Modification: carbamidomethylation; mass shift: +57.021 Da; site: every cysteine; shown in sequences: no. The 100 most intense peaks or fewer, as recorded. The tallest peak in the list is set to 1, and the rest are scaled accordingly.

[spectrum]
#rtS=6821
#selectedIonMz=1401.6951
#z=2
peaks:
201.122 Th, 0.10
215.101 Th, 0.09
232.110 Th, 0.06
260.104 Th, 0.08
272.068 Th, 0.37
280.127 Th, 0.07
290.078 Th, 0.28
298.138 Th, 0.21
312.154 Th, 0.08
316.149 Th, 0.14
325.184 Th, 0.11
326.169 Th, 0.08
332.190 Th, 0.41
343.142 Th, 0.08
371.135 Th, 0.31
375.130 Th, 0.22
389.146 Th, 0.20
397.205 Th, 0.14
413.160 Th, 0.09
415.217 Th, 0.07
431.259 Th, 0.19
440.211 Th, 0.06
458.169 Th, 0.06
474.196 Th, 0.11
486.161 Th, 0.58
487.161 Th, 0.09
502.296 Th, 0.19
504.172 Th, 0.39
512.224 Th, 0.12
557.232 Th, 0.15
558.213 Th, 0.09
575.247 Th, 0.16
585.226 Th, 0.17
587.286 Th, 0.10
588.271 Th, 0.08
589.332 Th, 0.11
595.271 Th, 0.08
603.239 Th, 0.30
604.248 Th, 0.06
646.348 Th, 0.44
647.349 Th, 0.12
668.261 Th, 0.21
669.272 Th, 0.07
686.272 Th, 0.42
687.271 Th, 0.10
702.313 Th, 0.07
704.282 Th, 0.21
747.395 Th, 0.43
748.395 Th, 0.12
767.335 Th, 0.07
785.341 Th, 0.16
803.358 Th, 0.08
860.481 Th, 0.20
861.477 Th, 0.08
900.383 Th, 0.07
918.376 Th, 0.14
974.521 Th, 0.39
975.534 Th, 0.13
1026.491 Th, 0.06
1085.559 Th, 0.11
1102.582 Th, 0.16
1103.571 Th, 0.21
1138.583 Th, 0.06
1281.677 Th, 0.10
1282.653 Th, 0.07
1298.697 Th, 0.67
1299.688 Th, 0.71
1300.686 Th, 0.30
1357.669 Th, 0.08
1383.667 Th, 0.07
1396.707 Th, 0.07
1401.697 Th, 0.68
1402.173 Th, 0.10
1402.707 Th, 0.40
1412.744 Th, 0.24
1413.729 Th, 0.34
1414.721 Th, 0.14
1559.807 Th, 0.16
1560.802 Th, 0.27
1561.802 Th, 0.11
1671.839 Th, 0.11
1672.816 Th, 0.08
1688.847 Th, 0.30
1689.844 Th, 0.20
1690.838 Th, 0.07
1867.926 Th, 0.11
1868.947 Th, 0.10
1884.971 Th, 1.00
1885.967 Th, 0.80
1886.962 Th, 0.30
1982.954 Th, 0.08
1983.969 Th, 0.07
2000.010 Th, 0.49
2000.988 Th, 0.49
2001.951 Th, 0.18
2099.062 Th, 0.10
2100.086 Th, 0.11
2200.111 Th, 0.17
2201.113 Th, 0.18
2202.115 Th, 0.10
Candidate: ECVN[Deamidated]VTVDPVQFNPVQ[Deamidated]NLTGSAVGQK
Probability: 50%
Close rivals: ECVN[Deamidated]VTVDPVQFN[Deamidated]PVQNLTGSAVGQK (30%); ECVN[Deamidated]VTVDPVQ[Deamidated]FNPVQNLTGSAVGQK (10%)
Neutral mass: 2801.376 Da
Assigned peaks (first sequence): 201.12 (int(VT)); 215.10 (int(VN[Deamidated])); 232.11 (int(CV-CO)); 260.10 (int(CV)); 272.07 (b2-H2O); 290.08 (b2); 298.14 (int(N[Deamidated]VT-H2O)); 312.15 (int(VDP)); 316.15 (int(N[Deamidated]VT)); 325.18 (int(PVQ)); 326.17 (int(PVQ[Deamidated])); 332.19 (y3); 371.14 (b3-H2O); 375.13 (int(CVN[Deamidated])); 389.15 (b3); 415.22 (int(VN[Deamidated]VT)); 431.26 (y4); 440.21 (int(DPVQ)); 474.20 (int(CVN[Deamidated]V)); 486.16 (b4-H2O); 487.16 (b4-H2O 13C); 502.30 (y5); 504.17 (b4); 575.25 (a5); 585.23 (b5-H2O); 589.33 (y6); 603.24 (b5); 646.35 (y7); 647.35 (y7 13C); 686.27 (b6-H2O); 687.27 (b6-H2O 13C); 704.28 (b6); 747.40 (y8); 748.40 (y8 13C); 785.34 (b7-H2O); 803.36 (b7); 860.48 (y9); 861.48 (y9 13C); 900.38 (b8-H2O); 918.38 (b8); 974.52 (y10); 1085.56 (y11-H2O); 1103.57 (y11); 1281.68 (y13-H2O); 1282.65 (y13-NH3); 1299.69 (y13); 1300.69 (y13 13C); 1396.71 (y14-NH3); 1413.73 (y14); 1414.72 (y14 13C); 1560.80 (y15); 1561.80 (y15 13C); 1671.84 (y16-NH3); 1688.85 (y16); 1689.84 (y16 13C); 1690.84 (y16 13C2); 1867.93 (y18-NH3); 1884.97 (y18); 1885.97 (y18 13C); 1886.96 (y18 13C2); 1982.95 (y19-NH3); 1983.97 (y19-NH3 13C); 2000.01 (y19); 2099.06 (y20); 2200.11 (y21); 2201.11 (y21 13C); 2202.12 (y21 13C2)

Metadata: Cleaved with trypsin. Instrument: Q Exactive Plus, HCD.